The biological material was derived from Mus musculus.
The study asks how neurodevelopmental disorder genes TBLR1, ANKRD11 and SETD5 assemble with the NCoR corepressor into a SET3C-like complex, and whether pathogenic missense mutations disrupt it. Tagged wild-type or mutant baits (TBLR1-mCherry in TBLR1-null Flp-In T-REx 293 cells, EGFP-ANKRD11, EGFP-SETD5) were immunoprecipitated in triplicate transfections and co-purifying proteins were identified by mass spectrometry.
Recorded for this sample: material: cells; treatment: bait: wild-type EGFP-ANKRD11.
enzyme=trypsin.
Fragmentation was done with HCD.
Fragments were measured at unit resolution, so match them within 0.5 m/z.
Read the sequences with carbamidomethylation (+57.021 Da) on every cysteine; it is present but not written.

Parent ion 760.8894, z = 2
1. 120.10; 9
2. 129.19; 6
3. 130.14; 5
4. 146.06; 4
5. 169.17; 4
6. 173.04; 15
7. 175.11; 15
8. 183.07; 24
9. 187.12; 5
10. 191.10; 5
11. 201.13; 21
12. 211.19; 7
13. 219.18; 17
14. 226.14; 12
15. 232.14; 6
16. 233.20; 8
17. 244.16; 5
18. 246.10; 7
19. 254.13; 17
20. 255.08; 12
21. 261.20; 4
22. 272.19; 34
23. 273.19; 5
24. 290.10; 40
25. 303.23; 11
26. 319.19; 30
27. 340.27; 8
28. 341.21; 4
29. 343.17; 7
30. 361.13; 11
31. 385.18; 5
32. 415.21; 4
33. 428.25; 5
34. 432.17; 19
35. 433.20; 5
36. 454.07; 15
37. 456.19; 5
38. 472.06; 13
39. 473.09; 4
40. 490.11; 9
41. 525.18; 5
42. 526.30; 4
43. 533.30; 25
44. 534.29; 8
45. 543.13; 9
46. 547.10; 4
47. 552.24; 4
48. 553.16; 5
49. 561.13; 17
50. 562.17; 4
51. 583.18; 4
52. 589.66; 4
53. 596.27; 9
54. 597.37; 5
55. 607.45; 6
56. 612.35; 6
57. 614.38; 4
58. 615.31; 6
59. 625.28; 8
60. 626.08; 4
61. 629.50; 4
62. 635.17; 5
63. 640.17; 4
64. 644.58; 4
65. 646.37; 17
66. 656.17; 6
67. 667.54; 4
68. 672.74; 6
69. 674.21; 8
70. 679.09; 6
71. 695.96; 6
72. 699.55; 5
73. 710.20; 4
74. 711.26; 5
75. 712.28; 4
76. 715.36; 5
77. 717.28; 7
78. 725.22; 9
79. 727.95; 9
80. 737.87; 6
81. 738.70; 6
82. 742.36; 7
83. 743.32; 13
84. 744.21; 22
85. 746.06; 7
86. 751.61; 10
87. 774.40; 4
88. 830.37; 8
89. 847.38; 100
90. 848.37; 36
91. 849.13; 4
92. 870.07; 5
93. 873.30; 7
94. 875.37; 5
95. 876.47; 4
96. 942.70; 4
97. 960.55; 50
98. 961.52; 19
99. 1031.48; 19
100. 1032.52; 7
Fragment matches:
173.04 a2
175.11 y1
183.07 b2-H2O
201.13 b2
232.14 y2
244.16 a3
254.13 b3-H2O
272.19 b3
319.19 y3
432.17 y4
433.20 y4 isotope
472.06 b4-H2O or y9-H2O++
490.11 b4
533.30 y5
534.29 y5 isotope
543.13 b5-H2O
561.13 b5
562.17 b5 isotope
625.28 y11++
646.37 y6
674.21 b6
742.36 y7-H2O
743.32 b7-H2O or y7-NH3
847.38 y8
848.37 y8 isotope
875.37 b8
960.55 y9
961.52 y9 isotope
1031.48 y10
1032.52 y10 isotope
Top candidate: EAAW[+31.9898]AISNLTISGR [0.90]
Mass error: +0.8 ppm
Share of listed intensity explained: 54%
Bond coverage: 11 of 13
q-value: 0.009
Neutral mass: 1519.764 Da